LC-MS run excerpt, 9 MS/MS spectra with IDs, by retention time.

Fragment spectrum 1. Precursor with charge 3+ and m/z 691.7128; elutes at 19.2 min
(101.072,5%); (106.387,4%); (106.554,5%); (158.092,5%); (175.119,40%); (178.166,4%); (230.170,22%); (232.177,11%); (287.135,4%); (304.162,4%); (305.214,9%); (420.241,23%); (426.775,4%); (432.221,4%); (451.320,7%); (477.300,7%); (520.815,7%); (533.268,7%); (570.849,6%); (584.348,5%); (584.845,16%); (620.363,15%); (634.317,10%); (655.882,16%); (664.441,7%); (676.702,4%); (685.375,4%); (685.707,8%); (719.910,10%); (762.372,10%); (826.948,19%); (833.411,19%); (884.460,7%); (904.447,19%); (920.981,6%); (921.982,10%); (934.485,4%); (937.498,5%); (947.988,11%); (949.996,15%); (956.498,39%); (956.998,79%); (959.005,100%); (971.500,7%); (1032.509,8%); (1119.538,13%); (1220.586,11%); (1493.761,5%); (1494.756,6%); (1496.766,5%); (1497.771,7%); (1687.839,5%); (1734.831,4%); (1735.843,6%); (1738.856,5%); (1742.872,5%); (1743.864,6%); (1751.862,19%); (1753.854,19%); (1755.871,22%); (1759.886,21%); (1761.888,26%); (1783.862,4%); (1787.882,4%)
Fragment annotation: {"175.119": "y1", "304.162": "y2", "432.221": "y3", "533.268": "y4", "634.317": "y5", "762.372": "y6", "833.411": "y7", "904.447": "y8", "1032.509": "y9", "1119.538": "y10", "1220.586": "y11", "826.948": "y12++", "420.241": "b1", "426.775": "b2++", "477.300": "b3++", "520.815": "b4++", "584.845": "b5++", "620.363": "b6++", "655.882": "b7++", "719.910": "b8++", "158.092": "y1-NH3", "287.135": "y2-NH3", "685.375": "parent-H2O+++", "685.707": "parent-NH3+++", "101.072": "immonium Q", "305.214": "whole tag"}
Proposed sequence: (tmtpro)-DK(tmtpro)TSQAAQTTQER as its M+1 isotope (99%)
Intensity explained: 36%
Bond coverage: 12 of 12
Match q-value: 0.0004

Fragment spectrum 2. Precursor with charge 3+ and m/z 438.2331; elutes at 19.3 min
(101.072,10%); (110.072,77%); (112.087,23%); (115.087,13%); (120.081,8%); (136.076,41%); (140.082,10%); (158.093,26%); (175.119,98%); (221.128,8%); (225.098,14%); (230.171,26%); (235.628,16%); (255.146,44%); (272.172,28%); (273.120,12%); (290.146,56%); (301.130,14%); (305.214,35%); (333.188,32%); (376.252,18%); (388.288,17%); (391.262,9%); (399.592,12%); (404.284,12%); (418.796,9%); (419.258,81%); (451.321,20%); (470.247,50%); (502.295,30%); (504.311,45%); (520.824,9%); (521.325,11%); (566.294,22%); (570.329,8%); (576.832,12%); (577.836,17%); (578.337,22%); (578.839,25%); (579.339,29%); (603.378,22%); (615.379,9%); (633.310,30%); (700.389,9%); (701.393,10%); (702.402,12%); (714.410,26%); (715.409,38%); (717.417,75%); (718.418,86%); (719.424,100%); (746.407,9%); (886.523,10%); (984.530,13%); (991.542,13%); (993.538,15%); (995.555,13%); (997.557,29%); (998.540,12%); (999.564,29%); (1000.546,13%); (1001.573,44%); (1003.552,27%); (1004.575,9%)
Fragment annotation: {"175.119": "y1", "333.188": "y3", "470.247": "y4", "235.628": "y4++", "633.310": "y5", "419.258": "b1", "566.294": "b2", "158.093": "y1-NH3", "502.295": "b2-CH4SO", "615.379": "b3-CH4SO", "391.262": "a1", "110.072": "immonium H", "112.087": "immonium R-NH3", "136.076": "immonium Y", "305.214": "whole tag"}
Proposed sequence: (tmtpro)-NM(ox)LYHSAR as its M+1 isotope (99%)
Intensity explained: 34%
Bond coverage: 6 of 7
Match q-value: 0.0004

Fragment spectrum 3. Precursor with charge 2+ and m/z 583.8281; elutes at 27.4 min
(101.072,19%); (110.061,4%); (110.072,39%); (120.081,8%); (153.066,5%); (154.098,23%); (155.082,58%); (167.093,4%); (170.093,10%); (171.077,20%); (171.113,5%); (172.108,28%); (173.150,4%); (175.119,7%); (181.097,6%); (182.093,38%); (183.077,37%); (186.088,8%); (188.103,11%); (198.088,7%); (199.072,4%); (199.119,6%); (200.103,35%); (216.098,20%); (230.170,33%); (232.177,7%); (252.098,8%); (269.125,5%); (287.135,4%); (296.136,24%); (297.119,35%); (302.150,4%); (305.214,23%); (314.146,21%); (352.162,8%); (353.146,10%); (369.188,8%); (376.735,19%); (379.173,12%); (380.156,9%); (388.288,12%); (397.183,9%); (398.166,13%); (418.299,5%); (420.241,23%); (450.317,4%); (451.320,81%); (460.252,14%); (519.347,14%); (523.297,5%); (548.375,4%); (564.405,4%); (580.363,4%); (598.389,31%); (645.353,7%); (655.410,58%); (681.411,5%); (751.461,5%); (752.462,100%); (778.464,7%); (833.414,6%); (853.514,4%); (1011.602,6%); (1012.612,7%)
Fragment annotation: {"451.320": "y1", "598.389": "y2", "655.410": "y3", "752.462": "y4", "376.735": "y4++", "853.514": "y5", "200.103": "b2", "314.146": "b3", "182.093": "b2-H2O", "183.077": "b2-NH3", "296.136": "b3-H2O", "297.119": "b3-NH3", "397.183": "b4-H2O", "398.166": "b4-NH3", "101.072": "a1", "172.108": "a2", "155.082": "int. PG", "186.088": "int. AN", "188.103": "int. NT-CO", "198.088": "int. NT-H2O", "216.098": "int. NT", "269.125": "int. ANT-H2O", "287.135": "int. ANT", "302.150": "int. PGF", "120.081": "immonium F", "305.214": "whole tag"}
Proposed sequence: QANTPGFK(tmtpro) (99%)
Intensity explained: 66%
Bond coverage: 6 of 7
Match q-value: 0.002

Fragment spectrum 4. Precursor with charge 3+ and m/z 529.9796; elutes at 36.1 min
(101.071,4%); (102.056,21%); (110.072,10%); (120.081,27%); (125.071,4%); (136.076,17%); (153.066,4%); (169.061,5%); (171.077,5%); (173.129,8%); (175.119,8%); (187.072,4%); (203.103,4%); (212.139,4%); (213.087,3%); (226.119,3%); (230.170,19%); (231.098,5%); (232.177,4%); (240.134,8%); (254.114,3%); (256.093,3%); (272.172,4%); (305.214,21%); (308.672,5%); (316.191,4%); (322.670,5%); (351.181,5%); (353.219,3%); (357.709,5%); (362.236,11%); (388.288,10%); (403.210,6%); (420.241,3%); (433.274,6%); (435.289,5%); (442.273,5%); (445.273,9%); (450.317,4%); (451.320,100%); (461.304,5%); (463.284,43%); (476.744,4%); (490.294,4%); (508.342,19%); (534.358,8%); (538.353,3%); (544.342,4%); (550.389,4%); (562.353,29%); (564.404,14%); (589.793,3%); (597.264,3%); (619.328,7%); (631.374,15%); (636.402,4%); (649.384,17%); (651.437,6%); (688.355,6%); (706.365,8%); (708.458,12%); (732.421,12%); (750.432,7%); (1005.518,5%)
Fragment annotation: {"451.320": "y1", "564.404": "y2", "651.437": "y3", "708.458": "y4", "362.236": "b1", "463.284": "b2", "562.353": "b3", "649.384": "b4", "750.432": "b5", "445.273": "b2-H2O", "544.342": "b3-H2O", "631.374": "b4-H2O", "732.421": "b5-H2O", "1005.518": "b8-H2O", "435.289": "a2", "534.358": "a3", "169.061": "int. EG-H2O", "187.072": "int. EG", "203.103": "int. TE-CO", "213.087": "int. TE-H2O", "231.098": "int. TE", "102.056": "immonium E", "305.214": "whole tag"}
Proposed sequence: (tmtpro)-GTVSTEGSIK(tmtpro) as its M+1 isotope (99%)
Intensity explained: 57%
Bond coverage: 9 of 9
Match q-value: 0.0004

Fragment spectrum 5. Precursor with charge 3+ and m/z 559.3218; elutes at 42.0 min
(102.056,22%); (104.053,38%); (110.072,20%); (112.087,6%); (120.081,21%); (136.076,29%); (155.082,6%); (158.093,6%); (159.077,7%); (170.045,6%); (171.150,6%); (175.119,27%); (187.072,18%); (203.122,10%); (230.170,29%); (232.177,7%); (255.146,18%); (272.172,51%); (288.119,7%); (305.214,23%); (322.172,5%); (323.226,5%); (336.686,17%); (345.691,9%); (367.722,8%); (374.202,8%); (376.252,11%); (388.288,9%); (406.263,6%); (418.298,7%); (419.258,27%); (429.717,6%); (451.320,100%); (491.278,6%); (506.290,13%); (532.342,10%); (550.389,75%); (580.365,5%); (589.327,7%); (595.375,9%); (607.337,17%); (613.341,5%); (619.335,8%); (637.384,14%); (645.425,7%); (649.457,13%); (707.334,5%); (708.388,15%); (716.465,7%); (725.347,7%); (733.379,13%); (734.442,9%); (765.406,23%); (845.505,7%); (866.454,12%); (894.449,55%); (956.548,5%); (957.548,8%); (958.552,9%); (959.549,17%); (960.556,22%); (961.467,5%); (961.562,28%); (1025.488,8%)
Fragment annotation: {"451.320": "y1", "550.389": "y2", "649.457": "y3", "419.258": "b1", "506.290": "b2", "607.337": "b3", "708.388": "b4", "765.406": "b5", "894.449": "b6", "1025.488": "b7", "589.327": "b3-H2O", "866.454": "a6", "288.119": "int. TGE", "102.056": "immonium E", "104.053": "immonium M", "305.214": "whole tag"}
Proposed sequence: (tmtpro)-NSTTGEMVVK(tmtpro) as its M+2 isotope (99%)
Intensity explained: 45%
Bond coverage: 9 of 9
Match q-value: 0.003
Protein match: Eukaryotic peptide chain release factor subunit 1-2 (ERF1-2, Q9LPV8)
Protein's organism: Arabidopsis thaliana

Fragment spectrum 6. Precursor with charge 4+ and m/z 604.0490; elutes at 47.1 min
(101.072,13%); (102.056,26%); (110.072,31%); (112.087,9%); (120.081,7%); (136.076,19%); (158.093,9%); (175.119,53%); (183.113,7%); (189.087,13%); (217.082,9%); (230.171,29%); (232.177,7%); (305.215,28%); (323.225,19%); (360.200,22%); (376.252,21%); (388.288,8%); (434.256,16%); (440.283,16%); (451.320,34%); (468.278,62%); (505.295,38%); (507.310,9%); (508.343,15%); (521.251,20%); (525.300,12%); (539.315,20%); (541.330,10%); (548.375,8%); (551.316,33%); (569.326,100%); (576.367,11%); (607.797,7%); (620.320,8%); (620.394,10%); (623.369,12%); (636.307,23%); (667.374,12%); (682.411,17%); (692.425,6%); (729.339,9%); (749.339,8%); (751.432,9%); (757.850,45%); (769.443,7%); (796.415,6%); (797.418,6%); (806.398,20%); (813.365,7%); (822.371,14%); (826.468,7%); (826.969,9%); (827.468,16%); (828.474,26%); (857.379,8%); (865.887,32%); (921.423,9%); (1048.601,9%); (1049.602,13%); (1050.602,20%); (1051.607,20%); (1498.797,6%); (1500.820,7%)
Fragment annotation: {"175.119": "y1", "521.251": "y4", "620.320": "y5", "806.398": "y6", "921.423": "y7", "607.797": "y9++", "636.307": "y10++", "729.339": "y12++", "757.850": "y13++", "822.371": "y14++", "865.887": "y15++", "468.278": "b1", "569.326": "b2", "682.411": "b3", "769.443": "b4", "158.093": "y1-NH3", "749.339": "y13-NH3++", "813.365": "y14-H2O++", "857.379": "y15-NH3++", "551.316": "b2-H2O", "751.432": "b4-H2O", "440.283": "a1", "541.330": "a2", "189.087": "int. SE-CO", "217.082": "int. SE", "102.056": "immonium E", "110.072": "immonium H", "112.087": "immonium R-NH3", "136.076": "immonium Y", "305.215": "whole tag"}
Proposed sequence: (tmtpro)-YTISEGGEGHRDWVSC(cam)VR as its M+1 isotope (99%)
Intensity explained: 58%
Bond coverage: 13 of 17
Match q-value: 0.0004
Protein match: Small ribosomal subunit protein RACK1z (RACK1A, O24456)
Protein's organism: Arabidopsis thaliana

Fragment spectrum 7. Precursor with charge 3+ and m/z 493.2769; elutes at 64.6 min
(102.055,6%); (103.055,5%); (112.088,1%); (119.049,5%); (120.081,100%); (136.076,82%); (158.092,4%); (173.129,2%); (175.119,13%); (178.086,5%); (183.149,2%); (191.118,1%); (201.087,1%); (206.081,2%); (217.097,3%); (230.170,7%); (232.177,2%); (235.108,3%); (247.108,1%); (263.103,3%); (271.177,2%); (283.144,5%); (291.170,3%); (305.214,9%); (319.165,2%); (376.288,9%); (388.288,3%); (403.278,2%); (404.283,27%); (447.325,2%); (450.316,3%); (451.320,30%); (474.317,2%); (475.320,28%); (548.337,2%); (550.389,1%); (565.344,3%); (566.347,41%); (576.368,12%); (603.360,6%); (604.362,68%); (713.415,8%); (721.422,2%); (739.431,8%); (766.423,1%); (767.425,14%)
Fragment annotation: {"451.320": "y1", "566.347": "y2", "713.415": "y3", "404.283": "b1", "475.320": "b2", "604.362": "b3", "548.337": "y2-H2O", "376.288": "a1", "447.325": "a2", "576.368": "a3", "201.087": "int. AE", "235.108": "int. FD-CO", "263.103": "int. FD", "102.055": "immonium E", "120.081": "immonium F", "305.214": "whole tag"}
Proposed sequence: (tmtpro)-VAEC(cam)FDK(tmtpro) as its M+1 isotope (90%)
Intensity explained: 65%
Bond coverage: 6 of 6
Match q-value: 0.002

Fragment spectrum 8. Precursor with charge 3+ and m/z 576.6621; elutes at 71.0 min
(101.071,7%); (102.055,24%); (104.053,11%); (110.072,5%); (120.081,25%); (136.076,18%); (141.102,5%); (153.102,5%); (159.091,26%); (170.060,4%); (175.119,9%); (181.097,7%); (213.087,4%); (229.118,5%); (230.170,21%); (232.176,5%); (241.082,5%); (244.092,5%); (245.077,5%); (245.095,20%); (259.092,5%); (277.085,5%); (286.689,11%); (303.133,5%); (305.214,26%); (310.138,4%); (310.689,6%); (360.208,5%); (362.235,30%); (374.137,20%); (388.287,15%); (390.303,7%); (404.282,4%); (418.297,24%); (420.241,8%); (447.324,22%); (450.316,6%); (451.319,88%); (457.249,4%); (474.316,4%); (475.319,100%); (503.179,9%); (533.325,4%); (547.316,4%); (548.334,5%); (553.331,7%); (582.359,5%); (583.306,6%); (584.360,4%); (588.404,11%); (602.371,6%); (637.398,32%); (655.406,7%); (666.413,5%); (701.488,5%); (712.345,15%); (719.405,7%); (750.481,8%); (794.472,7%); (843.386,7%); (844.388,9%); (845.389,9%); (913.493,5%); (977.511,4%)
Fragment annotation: {"451.319": "y1", "637.398": "y2", "750.481": "y3", "362.235": "b1", "475.319": "b2", "719.405": "b4", "310.689": "y2-NH3++", "655.406": "b4-CH4SO", "913.493": "b6-CH4SO", "447.324": "a2", "241.082": "int. EE-H2O", "245.095": "int. PM(ox)", "259.092": "int. EE", "277.085": "int. M(ox)E", "374.137": "int. PM(ox)E", "503.179": "int. PM(ox)EE", "102.055": "immonium E", "104.053": "immonium M", "159.091": "immonium W", "305.214": "whole tag"}
Proposed sequence: (tmtpro)-GIPM(ox)EELWK(tmtpro) as its M+1 isotope (99%)
Intensity explained: 57%
Bond coverage: 6 of 8
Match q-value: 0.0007

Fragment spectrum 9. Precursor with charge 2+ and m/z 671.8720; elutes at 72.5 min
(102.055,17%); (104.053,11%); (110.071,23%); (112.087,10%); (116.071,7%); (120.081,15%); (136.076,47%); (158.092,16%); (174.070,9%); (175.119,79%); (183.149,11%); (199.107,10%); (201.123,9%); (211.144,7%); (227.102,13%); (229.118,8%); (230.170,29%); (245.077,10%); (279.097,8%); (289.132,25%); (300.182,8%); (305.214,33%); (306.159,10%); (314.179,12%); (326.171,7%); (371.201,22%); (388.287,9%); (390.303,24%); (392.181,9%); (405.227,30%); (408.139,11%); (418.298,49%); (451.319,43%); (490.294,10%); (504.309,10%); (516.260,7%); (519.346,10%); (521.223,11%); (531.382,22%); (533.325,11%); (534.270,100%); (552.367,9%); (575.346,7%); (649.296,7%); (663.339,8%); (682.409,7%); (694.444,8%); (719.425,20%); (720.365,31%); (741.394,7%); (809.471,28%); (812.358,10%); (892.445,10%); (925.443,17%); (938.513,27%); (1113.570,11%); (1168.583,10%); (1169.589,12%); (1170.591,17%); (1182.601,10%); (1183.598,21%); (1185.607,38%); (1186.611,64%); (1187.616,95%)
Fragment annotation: {"175.119": "y1", "306.159": "y2", "405.227": "y3", "534.270": "y4", "649.296": "y5", "812.358": "y6", "925.443": "y7", "418.298": "b1", "531.382": "b2", "694.444": "b3", "809.471": "b4", "938.513": "b5", "158.092": "y1-NH3", "289.132": "y2-NH3", "516.260": "y4-H2O", "390.303": "a1", "201.123": "int. EV-CO", "229.118": "int. EV", "245.077": "int. DE", "279.097": "int. YD", "392.181": "int. LYD", "408.139": "int. YDE", "521.223": "int. LYDE", "102.055": "immonium E", "104.053": "immonium M", "112.087": "immonium R-NH3", "136.076": "immonium Y", "305.214": "whole tag"}
Proposed sequence: (tmtpro)-ILYDEVMR (99%)
Intensity explained: 50%
Bond coverage: 7 of 7
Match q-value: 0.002

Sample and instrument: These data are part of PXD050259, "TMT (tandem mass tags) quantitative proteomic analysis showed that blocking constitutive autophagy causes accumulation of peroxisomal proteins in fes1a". Source organism: Arabidopsis thaliana. The study asks how autophagy contributes to acquired thermotolerance in Arabidopsis lacking the HSP70 co-chaperone FES1a. atg7 and atg7 fes1a seedlings were heat-acclimated, exposed to lethal heat stress and allowed to recover for 24 h, with unstressed seedlings as controls, in three biological replicates. Proteomes were compared by TMT quantitative proteomics. Peptides were generated by digestion with trypsin. Instrument: Q Exactive HF (fragmentation by HCD).